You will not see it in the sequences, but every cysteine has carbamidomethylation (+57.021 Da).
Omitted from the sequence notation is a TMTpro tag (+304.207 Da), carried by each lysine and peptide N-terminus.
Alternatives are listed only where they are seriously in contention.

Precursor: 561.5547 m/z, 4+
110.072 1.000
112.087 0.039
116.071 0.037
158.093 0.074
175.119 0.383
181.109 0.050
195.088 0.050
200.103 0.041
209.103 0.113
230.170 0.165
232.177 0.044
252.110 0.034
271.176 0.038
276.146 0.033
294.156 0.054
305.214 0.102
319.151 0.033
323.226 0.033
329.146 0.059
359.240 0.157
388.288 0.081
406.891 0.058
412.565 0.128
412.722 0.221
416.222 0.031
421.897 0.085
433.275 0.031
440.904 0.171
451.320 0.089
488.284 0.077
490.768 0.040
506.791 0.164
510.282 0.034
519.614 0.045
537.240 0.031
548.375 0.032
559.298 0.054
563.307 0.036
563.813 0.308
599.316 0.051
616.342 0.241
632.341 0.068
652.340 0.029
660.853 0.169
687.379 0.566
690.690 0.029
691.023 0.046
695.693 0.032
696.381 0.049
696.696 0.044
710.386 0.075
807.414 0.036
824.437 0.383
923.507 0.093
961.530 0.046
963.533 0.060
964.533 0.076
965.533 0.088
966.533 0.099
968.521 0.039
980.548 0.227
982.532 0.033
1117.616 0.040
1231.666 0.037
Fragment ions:
y1 +R: 175.119
y3 +AL: 359.240
y4 +E: 488.284
y5 +Q: 616.342
y6 +A: 687.379
y7 +H: 824.437
y7(2+): 412.722
y8 +V: 923.507
y9(2+) +G: 490.768
y10(2+) +H: 559.298
b3(2+) +CKD: 506.791
b4(2+) +N: 563.813
b5(2+) +H: 632.341
b5(3+): 421.897
b6(2+) +G: 660.853
b6(3+): 440.904
b7(2+) +V: 710.386
b8(3+) +H: 519.614
y1-NH3: 158.093
y2-NH3: 271.176
y5-NH3: 599.316
y7-NH3: 807.414
b6-NH3(2+): 652.340
internal HA-CO: 181.109
internal HG: 195.088
internal AQ: 200.103
internal HA: 209.103
internal NH: 252.110
internal HGV: 294.156
internal AQE: 329.146
immonium H: 110.072
immonium R-NH3: 112.087
tag ion: 305.214
Assignment: CKDNHGVHAQEALR (almost certain, 99%)
Modifications: only the fixed ones | Molecular formula: C82[13C]14H157N27[15N]4O28S | Monoisotopic mass: 2242.1886 Da | Share of listed intensity explained: 73% | Residues whose order the peaks leave open: C1-D3, A12-L13

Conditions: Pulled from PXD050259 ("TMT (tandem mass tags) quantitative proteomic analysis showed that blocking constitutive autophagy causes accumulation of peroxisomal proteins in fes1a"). In terms of species, the sample is from Arabidopsis thaliana. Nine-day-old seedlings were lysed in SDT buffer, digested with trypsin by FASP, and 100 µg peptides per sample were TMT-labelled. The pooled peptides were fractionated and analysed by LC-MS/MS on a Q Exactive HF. Sample details: material: seedlings; medium: MS solid medium. Cleavage enzyme: trypsin. Acquisition details: instrument Q Exactive HF, fragmentation HCD.